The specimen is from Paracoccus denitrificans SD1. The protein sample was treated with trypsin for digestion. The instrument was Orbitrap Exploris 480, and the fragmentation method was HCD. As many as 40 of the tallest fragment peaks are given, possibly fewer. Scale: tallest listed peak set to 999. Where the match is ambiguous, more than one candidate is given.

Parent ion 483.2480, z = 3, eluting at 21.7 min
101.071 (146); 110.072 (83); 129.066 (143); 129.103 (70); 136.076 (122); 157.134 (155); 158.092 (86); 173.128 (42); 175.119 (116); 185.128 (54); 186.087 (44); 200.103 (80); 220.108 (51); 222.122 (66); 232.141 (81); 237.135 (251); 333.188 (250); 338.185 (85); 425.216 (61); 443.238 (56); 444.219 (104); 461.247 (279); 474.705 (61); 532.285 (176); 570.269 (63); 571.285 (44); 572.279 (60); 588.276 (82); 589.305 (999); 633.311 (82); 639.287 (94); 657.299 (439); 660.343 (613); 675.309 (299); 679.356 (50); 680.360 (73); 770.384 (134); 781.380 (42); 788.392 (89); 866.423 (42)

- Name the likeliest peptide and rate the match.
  {"VHTSYSIAGAQTGR": "99%"}

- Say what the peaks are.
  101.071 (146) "imm Q"; 110.072 (83) "imm H"; 129.066 (143) "int AG"; 129.103 (70) "unassigned"; 136.076 (122) "imm Y"; 157.134 (155) "int IA-CO"; 158.092 (86) "y1-NH3"; 173.128 (42) "unassigned"; 175.119 (116) "y1"; 185.128 (54) "int IA"; 186.087 (44) "unassigned"; 200.103 (80) "int AQ"; 220.108 (51) "unassigned"; 222.122 (66) "y4-H2O++"; 232.141 (81) "y2"; 237.135 (251) "b2"; 333.188 (250) "y3"; 338.185 (85) "b3"; 425.216 (61) "b4"; 443.238 (56) "y4-H2O"; 444.219 (104) "y4-NH3"; 461.247 (279) "y4"; 474.705 (61) "unassigned"; 532.285 (176) "y5"; 570.269 (63) "b5-H2O"; 571.285 (44) "unassigned"; 572.279 (60) "y6-NH3"; 588.276 (82) "b5"; 589.305 (999) "y6"; 633.311 (82) "unassigned"; 639.287 (94) "unassigned"; 657.299 (439) "b6-H2O"; 660.343 (613) "y7"; 675.309 (299) "b6"; 679.356 (50) "unassigned"; 680.360 (73) "unassigned"; 770.384 (134) "b7-H2O"; 781.380 (42) "unassigned"; 788.392 (89) "b7"; 866.423 (42) "unassigned"